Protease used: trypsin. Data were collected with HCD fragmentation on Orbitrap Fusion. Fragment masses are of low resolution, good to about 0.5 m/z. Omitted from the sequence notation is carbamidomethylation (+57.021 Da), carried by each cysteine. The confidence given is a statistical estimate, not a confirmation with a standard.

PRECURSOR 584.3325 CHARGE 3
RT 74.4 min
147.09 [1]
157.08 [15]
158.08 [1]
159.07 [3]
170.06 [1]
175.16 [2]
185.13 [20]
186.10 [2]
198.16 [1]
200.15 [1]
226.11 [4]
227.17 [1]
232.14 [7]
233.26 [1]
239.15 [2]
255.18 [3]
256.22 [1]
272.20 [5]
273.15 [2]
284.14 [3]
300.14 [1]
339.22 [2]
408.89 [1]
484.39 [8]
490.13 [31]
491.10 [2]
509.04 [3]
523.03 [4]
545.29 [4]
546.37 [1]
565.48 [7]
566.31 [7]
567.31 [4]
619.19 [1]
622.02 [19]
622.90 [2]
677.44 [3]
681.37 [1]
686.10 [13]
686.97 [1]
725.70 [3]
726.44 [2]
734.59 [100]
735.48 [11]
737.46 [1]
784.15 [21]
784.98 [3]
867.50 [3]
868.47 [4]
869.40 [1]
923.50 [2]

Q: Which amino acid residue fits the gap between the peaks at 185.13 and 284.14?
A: The spacing comes out at 99.01. That corresponds to valine (V), residue mass 99.07.

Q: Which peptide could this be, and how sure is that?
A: AIVPQLLAERDLAEGR (prob. 99%)

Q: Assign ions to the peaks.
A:
- a2 or y1-H2O, 157.08
- b2, 185.13
- y2, 232.14
- b3, 284.14
- y13^3, 490.13
- y9^2, 509.04
- y5, 545.29
- y5 isotope, 546.37
- y10^2, 565.48
- y11^2, 622.02
- y12^2, 686.10
- y13^2, 734.59
- y14^2, 784.15

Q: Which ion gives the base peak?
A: m/z 734.59 is assigned as y13^2, that is, the last 13 residues (PQLLAERDLAEGR), charge 2+.

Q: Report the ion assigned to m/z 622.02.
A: m/z: 622.02 | Ion: y11^2 | Description: the last 11 residues (LLAERDLAEGR), charge 2+

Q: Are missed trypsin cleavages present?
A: 1, namely after R10.

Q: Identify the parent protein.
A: LysR substrate-binding domain-containing protein (N4G62_15795, A0ABU5LU98, Sphingomonas sanguinis), residues 207 to 222.